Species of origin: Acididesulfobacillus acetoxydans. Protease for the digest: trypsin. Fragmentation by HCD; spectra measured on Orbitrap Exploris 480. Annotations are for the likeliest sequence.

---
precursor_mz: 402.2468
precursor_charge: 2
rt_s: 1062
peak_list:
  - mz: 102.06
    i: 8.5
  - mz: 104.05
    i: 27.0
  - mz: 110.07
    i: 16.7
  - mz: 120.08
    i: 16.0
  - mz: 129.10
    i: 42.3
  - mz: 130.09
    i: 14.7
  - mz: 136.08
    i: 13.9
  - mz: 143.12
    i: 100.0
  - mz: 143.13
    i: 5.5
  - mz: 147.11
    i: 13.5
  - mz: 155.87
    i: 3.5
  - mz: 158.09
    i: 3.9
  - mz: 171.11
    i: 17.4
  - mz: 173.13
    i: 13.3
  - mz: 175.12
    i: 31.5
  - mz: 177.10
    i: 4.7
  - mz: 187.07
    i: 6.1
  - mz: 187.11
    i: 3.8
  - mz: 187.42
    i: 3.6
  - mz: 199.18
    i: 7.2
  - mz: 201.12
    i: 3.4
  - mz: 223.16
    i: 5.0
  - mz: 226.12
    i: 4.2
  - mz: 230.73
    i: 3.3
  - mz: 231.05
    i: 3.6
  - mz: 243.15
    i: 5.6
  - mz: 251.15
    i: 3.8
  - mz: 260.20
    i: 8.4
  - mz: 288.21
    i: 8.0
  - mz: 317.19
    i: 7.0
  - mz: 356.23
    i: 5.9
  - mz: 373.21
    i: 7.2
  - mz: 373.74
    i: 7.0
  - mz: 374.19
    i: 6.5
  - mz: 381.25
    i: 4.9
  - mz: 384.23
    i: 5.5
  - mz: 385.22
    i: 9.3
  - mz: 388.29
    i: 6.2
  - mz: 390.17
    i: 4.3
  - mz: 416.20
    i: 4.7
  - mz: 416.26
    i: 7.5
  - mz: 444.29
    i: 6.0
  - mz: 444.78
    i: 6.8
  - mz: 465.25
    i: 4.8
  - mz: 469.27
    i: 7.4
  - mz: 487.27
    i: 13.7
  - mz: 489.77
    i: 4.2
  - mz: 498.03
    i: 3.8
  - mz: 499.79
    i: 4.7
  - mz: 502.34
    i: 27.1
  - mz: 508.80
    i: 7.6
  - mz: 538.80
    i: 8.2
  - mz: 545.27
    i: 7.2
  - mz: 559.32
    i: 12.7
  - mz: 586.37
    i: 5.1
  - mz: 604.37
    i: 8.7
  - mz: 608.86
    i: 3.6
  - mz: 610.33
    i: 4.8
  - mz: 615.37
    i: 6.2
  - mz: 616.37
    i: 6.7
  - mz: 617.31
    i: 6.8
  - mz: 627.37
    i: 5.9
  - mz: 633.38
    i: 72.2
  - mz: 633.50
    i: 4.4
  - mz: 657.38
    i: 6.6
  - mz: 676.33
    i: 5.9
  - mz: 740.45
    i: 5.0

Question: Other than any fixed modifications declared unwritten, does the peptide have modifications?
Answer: None to report.

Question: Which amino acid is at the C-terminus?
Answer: Lysine, K.

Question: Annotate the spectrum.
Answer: 143.12 a2, 633.38 y5, 129.10 y1-18, 502.34 y4, 104.05 imm M, 171.11 b2, 130.09 y1-17, 487.27 int(LMNK), 147.11 y1, 260.20 y2, 373.74 y6^2+, 317.19 y5^2+, 657.38 b6, 374.19 int(MNK), 388.29 y3, 356.23 int(NKL), 243.15 int(NK), 416.20 b4

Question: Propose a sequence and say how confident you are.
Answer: GLMNKLK, 0.99

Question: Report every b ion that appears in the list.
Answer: b2, b4 and b6.